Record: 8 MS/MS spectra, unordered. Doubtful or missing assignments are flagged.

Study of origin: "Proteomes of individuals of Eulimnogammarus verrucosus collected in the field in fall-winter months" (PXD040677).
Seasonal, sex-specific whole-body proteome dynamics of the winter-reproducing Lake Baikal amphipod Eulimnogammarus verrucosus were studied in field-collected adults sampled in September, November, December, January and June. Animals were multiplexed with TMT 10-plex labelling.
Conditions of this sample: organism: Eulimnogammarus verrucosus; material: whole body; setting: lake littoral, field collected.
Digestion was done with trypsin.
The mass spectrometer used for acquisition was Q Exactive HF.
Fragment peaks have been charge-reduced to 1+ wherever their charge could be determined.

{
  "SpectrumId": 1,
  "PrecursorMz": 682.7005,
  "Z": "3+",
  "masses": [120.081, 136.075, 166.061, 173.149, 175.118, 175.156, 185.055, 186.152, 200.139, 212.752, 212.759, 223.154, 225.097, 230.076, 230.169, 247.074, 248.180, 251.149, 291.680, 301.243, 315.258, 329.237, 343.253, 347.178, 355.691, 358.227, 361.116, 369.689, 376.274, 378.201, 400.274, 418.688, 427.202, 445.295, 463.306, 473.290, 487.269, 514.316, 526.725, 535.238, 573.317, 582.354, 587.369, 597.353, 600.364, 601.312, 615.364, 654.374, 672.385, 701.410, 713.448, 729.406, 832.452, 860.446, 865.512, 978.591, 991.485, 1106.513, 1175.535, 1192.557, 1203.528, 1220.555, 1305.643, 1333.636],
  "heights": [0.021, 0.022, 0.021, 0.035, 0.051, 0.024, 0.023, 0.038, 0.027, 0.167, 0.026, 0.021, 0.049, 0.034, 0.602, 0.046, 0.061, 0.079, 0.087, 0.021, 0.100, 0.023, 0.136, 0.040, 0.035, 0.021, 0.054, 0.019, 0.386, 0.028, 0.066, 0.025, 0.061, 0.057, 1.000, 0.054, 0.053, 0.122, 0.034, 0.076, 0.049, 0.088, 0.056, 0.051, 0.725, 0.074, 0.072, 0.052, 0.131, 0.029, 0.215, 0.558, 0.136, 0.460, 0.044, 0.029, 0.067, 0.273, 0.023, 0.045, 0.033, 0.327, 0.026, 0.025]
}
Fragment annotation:
y1	376.274
y2	463.306
y3	600.364
y4	713.448
b1	343.253
b2	400.274
b3	514.316
b4	615.364
b5	672.385
b6	729.406
b7	860.446
b8	991.485
b9	1106.513
b10	1220.555
b11	1333.636
y2-H2O	445.295
y2-H2O++	223.154
y3-H2O	582.354
y3-H2O++	291.680
b4-H2O	597.353
b5-H2O	654.374
b10-NH3	1203.528
a1	315.258
a4	587.369
a6	701.410
a7	832.452
a10	1192.557
a11	1305.643
internal-HS	225.097
internal-DN	230.076
internal-MD	247.074
internal-LH	251.149
internal-MDN	361.116
tag ion	230.169
Suggested sequence: [TMT6plex]-IGNTGGMMDNILHSK[TMT6plex], probability 0.99
Theoretical neutral mass: 2045.0804 Da; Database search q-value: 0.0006

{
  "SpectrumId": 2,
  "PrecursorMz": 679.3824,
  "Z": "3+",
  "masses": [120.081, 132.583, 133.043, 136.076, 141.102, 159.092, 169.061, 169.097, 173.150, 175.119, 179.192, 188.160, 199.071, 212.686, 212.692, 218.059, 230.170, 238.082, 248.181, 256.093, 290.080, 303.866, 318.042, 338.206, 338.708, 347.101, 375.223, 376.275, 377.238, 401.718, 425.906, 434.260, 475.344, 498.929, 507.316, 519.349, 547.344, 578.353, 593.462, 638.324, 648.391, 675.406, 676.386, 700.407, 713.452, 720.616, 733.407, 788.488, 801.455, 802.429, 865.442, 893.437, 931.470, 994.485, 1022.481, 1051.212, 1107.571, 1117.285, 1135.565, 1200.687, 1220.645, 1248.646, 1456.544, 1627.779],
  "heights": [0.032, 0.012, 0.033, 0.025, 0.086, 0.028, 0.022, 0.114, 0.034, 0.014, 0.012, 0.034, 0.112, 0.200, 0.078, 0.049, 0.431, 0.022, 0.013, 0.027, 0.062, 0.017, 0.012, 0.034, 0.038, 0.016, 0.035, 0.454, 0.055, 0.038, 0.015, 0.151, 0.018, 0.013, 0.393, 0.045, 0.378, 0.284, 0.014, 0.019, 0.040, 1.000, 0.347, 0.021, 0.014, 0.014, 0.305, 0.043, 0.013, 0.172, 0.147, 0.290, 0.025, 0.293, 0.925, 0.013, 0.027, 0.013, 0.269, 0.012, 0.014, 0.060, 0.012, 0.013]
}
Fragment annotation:
y1	376.275
y2	507.316
y3	578.353
y4	675.406
y4++	338.206
y5	788.488
b1	377.238
b2	434.260
b3	547.344
b4	676.386
b5	733.407
b6	893.437
b7	1022.481
b8	1135.565
b9	1248.646
a3	519.349
a4	648.391
a6	865.442
a7	994.485
a8	1107.571
internal-PA-CO	141.102
internal-PA	169.097
internal-GC[Carbamidomethyl]	218.059
internal-C[Carbamidomethyl]E	290.080
internal-EGC[Carbamidomethyl]	347.101
Imm-F	120.081
Imm-C(cam)	133.043
tag ion	230.170
Suggested sequence: [TMT6plex]-FGLEGC[Carbamidomethyl]EILIPAMK[TMT6plex], probability 0.99
Theoretical neutral mass: 2035.1252 Da; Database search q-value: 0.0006

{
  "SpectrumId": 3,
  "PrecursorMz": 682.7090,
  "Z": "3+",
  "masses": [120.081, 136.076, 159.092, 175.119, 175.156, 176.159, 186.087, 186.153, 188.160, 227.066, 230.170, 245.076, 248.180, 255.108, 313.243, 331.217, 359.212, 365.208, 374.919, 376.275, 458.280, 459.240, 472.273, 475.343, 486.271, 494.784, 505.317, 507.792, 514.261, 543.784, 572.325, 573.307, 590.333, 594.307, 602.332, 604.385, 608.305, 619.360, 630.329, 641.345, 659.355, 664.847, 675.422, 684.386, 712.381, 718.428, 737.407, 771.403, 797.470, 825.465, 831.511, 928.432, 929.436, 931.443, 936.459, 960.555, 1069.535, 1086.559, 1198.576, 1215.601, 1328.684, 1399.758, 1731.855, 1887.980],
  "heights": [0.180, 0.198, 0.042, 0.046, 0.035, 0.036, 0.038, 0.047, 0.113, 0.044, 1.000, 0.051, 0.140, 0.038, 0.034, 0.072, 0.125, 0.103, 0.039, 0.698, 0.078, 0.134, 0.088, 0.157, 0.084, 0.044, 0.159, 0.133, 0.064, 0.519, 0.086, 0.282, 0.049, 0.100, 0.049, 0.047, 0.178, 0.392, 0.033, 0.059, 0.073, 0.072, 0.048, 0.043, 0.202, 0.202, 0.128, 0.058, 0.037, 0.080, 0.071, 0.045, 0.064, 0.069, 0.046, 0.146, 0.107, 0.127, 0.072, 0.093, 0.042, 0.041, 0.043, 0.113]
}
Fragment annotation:
y1	376.275
y2	505.317
y3	619.360
y4	718.428
y5	831.511
y6	960.555
y9++	659.355
y10++	737.407
b1	359.212
b2	458.280
b3	573.307
b4++	365.208
b6++	486.271
b7	1086.559
b7++	543.784
b8	1215.601
b8++	608.305
b9	1328.684
b9++	664.847
b11++	771.403
y3-NH3	602.332
y8-NH3++	594.307
b4-NH3	712.381
b5-NH3	825.465
b7-NH3	1069.535
b8-NH3	1198.576
a1	331.217
internal-ED-H2O	227.066
internal-ED	245.076
internal-DRLE	514.261
tag ion	230.170
Suggested sequence: [TMT6plex]-EVDRLEDELVNEK[TMT6plex], probability 0.99
Theoretical neutral mass: 2045.1046 Da; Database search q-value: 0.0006

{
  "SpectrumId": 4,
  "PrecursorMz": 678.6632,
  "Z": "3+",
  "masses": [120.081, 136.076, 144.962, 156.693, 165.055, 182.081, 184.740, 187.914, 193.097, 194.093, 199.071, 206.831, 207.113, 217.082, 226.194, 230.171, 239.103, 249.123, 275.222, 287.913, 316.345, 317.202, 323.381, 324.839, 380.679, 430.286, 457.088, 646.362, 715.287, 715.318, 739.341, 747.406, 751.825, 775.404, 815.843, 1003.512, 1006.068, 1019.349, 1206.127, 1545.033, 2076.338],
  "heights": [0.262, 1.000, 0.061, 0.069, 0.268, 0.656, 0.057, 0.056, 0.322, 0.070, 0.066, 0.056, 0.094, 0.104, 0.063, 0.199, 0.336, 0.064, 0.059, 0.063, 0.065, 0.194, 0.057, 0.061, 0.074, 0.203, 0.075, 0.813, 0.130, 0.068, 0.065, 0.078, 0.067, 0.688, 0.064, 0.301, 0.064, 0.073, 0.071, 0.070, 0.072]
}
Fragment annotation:
y1	182.081
y2	239.103
b1	317.202
b2	430.286
b4	646.362
b5	775.404
b7	1003.512
a5	747.406
internal-TD-H2O	199.071
internal-TD	217.082
internal-TF	249.123
Imm-F	120.081
Imm-Y	136.076
tag ion	230.171
Suggested sequence: [TMT6plex]-SITDELDQTFSELSGY, probability 0.90
Theoretical neutral mass: 2032.9680 Da; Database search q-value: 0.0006

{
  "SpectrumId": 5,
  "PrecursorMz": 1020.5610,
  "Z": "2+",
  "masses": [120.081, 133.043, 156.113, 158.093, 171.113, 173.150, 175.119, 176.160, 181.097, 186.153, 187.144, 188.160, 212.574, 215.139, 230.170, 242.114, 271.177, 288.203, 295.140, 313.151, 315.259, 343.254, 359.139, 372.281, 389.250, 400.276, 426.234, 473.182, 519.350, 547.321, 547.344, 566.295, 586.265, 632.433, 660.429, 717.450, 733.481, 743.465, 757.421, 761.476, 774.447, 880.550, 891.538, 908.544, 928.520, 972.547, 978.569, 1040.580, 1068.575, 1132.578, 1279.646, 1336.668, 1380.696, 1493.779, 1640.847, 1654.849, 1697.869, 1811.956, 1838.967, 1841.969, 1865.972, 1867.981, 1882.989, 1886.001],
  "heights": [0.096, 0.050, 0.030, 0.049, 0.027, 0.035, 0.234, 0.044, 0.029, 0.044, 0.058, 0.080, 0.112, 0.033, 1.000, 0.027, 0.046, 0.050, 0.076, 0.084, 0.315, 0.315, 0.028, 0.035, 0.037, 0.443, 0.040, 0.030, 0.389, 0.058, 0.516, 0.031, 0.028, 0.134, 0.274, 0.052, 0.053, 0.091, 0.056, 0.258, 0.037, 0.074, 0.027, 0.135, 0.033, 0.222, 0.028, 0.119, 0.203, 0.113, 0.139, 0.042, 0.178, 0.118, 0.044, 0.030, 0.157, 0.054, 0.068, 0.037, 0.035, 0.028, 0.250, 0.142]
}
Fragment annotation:
y1	175.119
y2	288.203
y3	389.250
y5	547.321
y7	774.447
y9	972.547
y10	1132.578
y11	1279.646
y14	1640.847
y15	1697.869
b1	343.254
b2	400.276
b3	547.344
b4	660.429
b5	761.476
b6	908.544
b7	1068.575
y1-NH3	158.093
y2-NH3	271.177
y7-NH3	757.421
b5-H2O	743.465
a1	315.259
a2	372.281
a3	519.350
a4	632.433
a5	733.481
a6	880.550
a7	1040.580
internal-LG	171.113
internal-LT-CO	187.144
internal-LT	215.139
internal-PTN-H2O	295.140
internal-PTN	313.151
internal-C[Carbamidomethyl]PT	359.139
internal-PTNL	426.234
internal-C[Carbamidomethyl]PTN	473.182
Imm-F	120.081
Imm-C(cam)	133.043
tag ion	230.170
Suggested sequence: [TMT6plex]-LGFLTFC[Carbamidomethyl]PTNLGTTIR, probability 0.99
Theoretical neutral mass: 2039.1077 Da; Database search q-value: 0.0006

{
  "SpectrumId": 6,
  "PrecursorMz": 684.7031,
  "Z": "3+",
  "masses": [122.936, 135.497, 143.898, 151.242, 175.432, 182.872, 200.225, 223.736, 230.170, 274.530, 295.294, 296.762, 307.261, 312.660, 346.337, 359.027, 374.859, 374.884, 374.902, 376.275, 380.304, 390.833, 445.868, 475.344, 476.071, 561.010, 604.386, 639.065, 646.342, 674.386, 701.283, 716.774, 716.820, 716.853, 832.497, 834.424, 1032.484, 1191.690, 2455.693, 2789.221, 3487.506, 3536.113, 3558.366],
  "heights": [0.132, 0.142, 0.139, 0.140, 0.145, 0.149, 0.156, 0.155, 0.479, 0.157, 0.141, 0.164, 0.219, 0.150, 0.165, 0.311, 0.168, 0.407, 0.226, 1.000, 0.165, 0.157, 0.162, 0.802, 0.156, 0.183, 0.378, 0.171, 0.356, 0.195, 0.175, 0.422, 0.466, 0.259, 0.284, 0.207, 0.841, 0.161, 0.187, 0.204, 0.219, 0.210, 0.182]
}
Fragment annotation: none made
Suggested sequence: unknown

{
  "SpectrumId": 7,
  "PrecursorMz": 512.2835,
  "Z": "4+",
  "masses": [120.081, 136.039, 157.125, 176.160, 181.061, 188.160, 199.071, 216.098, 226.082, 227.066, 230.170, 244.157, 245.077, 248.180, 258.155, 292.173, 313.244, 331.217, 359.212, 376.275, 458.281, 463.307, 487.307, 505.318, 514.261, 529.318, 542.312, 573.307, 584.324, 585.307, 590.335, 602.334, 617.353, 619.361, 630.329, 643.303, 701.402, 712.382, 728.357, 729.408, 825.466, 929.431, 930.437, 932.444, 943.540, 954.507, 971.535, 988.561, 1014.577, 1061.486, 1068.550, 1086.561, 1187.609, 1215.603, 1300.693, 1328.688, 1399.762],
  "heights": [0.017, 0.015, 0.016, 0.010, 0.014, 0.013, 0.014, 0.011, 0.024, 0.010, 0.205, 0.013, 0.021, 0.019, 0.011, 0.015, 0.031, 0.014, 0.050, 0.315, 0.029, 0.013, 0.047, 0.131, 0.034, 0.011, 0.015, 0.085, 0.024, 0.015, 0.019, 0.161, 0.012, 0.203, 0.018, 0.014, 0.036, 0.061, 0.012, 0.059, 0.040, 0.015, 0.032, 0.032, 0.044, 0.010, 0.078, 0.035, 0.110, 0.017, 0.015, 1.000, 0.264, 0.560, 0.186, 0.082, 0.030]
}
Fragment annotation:
y1	376.275
y2	505.318
y3	619.361
b1	359.212
b2	458.281
b3	573.307
b4	729.408
b6	971.535
b7	1086.561
b8	1215.603
b9	1328.688
y2-H2O	487.307
y2-H2O++	244.157
y3-NH3	602.334
y4-NH3	701.402
y8-NH3	1187.609
y9-NH3	1300.693
b4-NH3	712.382
b5-NH3	825.466
b6-NH3	954.507
b7-H2O	1068.550
a1	331.217
a6	943.540
internal-ED-H2O	227.066
internal-ED	245.077
internal-DRLE	514.261
tag ion	230.170
Suggested sequence: [TMT6plex]-EVDRLEDELVNEK[TMT6plex], probability 0.99
Theoretical neutral mass: 2045.1046 Da; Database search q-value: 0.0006

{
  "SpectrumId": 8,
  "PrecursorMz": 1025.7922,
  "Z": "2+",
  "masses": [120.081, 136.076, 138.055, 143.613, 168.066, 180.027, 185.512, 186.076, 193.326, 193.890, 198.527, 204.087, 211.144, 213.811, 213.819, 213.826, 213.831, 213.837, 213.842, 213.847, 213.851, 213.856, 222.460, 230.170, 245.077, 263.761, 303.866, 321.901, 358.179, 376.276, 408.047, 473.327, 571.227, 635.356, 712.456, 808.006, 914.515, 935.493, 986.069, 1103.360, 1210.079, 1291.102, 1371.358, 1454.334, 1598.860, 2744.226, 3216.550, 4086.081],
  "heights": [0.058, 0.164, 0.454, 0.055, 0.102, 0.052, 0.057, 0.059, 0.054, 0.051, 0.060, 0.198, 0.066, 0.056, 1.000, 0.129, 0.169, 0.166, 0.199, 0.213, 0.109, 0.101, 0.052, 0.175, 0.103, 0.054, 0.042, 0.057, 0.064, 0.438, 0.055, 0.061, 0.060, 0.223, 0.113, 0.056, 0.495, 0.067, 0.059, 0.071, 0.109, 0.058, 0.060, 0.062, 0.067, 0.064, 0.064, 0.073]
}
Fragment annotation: none made
Suggested sequence: unknown